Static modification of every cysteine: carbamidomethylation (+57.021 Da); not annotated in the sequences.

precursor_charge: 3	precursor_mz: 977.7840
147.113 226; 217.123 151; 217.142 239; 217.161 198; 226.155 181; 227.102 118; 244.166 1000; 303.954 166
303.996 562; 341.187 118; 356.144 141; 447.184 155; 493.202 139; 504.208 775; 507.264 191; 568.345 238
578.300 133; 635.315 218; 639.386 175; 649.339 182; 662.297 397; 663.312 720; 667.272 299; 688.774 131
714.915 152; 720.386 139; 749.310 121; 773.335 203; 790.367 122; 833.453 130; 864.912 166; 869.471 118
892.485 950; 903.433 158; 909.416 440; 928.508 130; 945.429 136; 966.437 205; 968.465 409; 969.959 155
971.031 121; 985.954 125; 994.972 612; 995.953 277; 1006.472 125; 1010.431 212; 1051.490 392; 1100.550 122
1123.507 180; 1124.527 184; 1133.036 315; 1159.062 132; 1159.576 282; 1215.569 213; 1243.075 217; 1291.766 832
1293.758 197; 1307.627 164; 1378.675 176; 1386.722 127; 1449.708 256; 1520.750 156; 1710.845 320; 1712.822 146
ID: [-17.0265]-QATYGYYLGNPTEFQDTSDHHTFKK (90%)
PTMs: cyclisation to pyroglutamate on the N-terminus
Monoisotopic mass: 2930.3148 Da
Error: +5.3 ppm
Explained intensity: 30%
Bonds covered: 10 of 24
Source protein: Reticulocalbin-1 (RCN1, G3N2L2)
Protein's organism: Bos taurus
Neutral mass: 2930.330 Da
Residues the ladder does not order: Q1-Y4, P11-Q15, T17-K24
Annotated peaks:
147.113 226 = y1; 217.123 151 = none; 217.142 239 = none; 217.161 198 = none; 226.155 181 = none; 227.102 118 = none; 244.166 1000 = none; 303.954 166 = none
303.996 562 = none; 341.187 118 = none; 356.144 141 = none; 447.184 155 = b4; 493.202 139 = none; 504.208 775 = b5; 507.264 191 = none; 568.345 238 = none
578.300 133 = none; 635.315 218 = none; 639.386 175 = none; 649.339 182 = none; 662.297 397 = none; 663.312 720 = y11-H2O^2; 667.272 299 = b6; 688.774 131 = none
714.915 152 = none; 720.386 139 = none; 749.310 121 = none; 773.335 203 = none; 790.367 122 = none; 833.453 130 = none; 864.912 166 = none; 869.471 118 = none
892.485 950 = none; 903.433 158 = none; 909.416 440 = y15^2; 928.508 130 = none; 945.429 136 = none; 966.437 205 = y16^2; 968.465 409 = none; 969.959 155 = none
971.031 121 = none; 985.954 125 = y17-H2O^2; 994.972 612 = y17^2; 995.953 277 = none; 1006.472 125 = none; 1010.431 212 = none; 1051.490 392 = y18^2; 1100.550 122 = y9
1123.507 180 = none; 1124.527 184 = y19-NH3^2; 1133.036 315 = y19^2; 1159.062 132 = none; 1159.576 282 = none; 1215.569 213 = y10; 1243.075 217 = y21^2; 1291.766 832 = none
1293.758 197 = none; 1307.627 164 = none; 1378.675 176 = none; 1386.722 127 = none; 1449.708 256 = none; 1520.750 156 = none; 1710.845 320 = none; 1712.822 146 = none

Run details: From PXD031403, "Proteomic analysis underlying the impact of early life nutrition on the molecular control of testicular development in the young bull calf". The sample analysed here came from Bos taurus. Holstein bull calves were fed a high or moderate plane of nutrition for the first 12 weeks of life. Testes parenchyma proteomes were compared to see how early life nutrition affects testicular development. The sample: material: testes parenchyma. Enzyme used for proteolysis: trypsin. Mass spectrometer: Q Exactive. Fragmentation method: HCD.